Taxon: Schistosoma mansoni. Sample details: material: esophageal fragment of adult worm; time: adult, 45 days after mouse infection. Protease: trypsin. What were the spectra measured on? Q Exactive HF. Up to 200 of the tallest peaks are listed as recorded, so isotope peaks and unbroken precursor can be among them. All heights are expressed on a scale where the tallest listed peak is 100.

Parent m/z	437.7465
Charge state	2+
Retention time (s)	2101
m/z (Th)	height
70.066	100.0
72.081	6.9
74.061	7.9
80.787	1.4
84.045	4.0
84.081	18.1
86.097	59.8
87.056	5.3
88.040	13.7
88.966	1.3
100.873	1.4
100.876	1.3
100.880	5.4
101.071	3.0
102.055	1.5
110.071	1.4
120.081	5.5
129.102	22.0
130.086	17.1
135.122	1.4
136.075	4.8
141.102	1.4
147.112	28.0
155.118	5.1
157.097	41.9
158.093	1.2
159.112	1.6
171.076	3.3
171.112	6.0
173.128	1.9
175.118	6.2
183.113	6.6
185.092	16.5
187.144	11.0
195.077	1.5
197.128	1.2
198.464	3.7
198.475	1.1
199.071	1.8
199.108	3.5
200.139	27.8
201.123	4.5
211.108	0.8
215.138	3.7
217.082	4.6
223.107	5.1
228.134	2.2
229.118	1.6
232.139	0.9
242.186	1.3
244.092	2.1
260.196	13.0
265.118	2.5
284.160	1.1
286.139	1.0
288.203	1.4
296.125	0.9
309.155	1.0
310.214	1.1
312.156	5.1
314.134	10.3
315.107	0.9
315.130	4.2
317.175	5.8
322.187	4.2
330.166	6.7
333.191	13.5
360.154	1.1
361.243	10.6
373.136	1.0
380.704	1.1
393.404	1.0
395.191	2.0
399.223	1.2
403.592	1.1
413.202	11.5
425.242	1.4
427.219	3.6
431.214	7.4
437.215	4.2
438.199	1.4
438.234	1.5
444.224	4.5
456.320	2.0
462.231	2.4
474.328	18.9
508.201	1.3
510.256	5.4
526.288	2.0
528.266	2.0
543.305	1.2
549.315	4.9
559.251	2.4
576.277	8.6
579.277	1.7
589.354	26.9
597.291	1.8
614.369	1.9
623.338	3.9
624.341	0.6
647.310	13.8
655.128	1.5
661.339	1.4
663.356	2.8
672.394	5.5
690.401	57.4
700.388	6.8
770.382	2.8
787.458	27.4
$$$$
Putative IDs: {"SPTDLTLK": "confident"}
Monoisotopic mass: 873.4807 Da | Precursor mass error: -2.6 ppm | Bond coverage: 7 of 7 | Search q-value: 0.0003 | Stretches of unproven order: none
Peak labels:
  70.066 imm P
  74.061 imm T
  84.081 imm K-NH3
  86.097 imm L/I
  88.040 imm D
  129.102 y1-H2O+
  130.086 y1-NH3+
  147.112 y1+
  157.097 a2+
  171.112 internal PT-CO
  185.092 b2+
  187.144 internal LT-CO
  197.128 internal LT-H2O
  199.071 internal TD-H2O
  199.108 internal PT
  201.123 internal DL-CO
  215.138 internal LT
  217.082 internal TD
  229.118 internal DL
  242.186 y2-H2O+
  260.196 y2+
  286.139 b3+
  296.125 internal PTD-H2O
  312.156 internal TDL-H2O
  314.134 internal PTD
  330.166 internal TDL
  361.243 y3+
  427.219 internal PTDL
  431.214 internal TDLT
  456.320 y4-H2O+
  474.328 y4+
  528.266 internal PTDLT
  589.354 y5+
  597.291 b6-H2O+
  672.394 y6-H2O+
  690.401 y6+
  787.458 y7+